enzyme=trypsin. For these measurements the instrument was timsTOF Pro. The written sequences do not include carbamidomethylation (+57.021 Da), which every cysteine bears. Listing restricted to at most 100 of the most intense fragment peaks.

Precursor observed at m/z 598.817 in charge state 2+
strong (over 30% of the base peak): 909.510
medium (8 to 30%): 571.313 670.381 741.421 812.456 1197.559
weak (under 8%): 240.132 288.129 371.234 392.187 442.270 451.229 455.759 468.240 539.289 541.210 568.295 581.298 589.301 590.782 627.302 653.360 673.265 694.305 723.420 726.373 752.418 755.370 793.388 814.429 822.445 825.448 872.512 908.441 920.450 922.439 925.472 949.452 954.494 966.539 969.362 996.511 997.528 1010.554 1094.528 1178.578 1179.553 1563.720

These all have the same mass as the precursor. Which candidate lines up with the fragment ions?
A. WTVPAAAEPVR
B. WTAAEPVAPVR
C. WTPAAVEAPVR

C, which is WTPAAVEAPVR. Count the b and y ions that match: 5 for A, 6 for B and 10 for C.

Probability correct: 0.99
Marked peaks: int(PAA) (240.132), b2 (288.129), y3 (371.234), y4 (442.270), int(PAAVE) (468.240), y5 (571.313), y6-NH3 (653.360), y6 (670.381), y7-H2O (723.420), y7 (741.421), b7 (755.370), y8 (812.456), y9 (909.510), y10 (1010.554)